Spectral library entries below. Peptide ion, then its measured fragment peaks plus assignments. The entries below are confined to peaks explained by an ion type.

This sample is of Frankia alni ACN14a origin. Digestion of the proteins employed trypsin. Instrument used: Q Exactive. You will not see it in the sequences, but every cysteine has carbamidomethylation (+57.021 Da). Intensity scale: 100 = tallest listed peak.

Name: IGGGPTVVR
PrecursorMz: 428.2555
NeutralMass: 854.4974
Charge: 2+
m_z: [70.0659, 72.0816, 86.0971, 112.0871, 143.1181, 155.0819, 171.1129, 175.1192, 286.1817, 571.3579, 685.3998, 742.4200]
ab: [25, 14, 100, 4, 8, 3, 12, 16, 7, 6, 8, 14]
annotation: ["Imm-P", "Imm-V", "Imm-L/I", "Imm-R-NH3", "a2+", "internal GP", "b2+", "y1+", "y5++", "y5+", "y7+", "y8+"]
Probability: 99%

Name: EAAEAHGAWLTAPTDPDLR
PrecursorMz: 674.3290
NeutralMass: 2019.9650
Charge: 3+
m_z: [159.0917, 173.0925, 175.1192, 201.0871, 288.2031, 314.1346, 407.2093, 500.2831, 526.2161, 560.2668, 591.2513, 609.2617, 615.3104, 716.3589, 719.3087, 737.3229, 813.4107, 884.4495, 895.4031, 905.3893, 923.4014, 985.4951, 1036.4883, 1119.5229, 1190.5588]
ab: [22, 10, 9, 10, 85, 10, 34, 79, 8, 7, 5, 5, 12, 18, 25, 19, 100, 16, 6, 23, 27, 17, 13, 13, 5]
annotation: ["Imm-W", "a2+", "y1+", "b2+", "y2+", "internal PTD", "y7++", "y4+", "internal PTDPD", "b11-H2O++", "b6-H2O+", "b6+", "y5+", "y6+", "b8-H2O+", "b8+", "y7+", "y8+", "a9+", "b9-H2O+", "b9+", "y9+", "b10+", "b11-H2O+", "b12-H2O+"]
Probability: 99%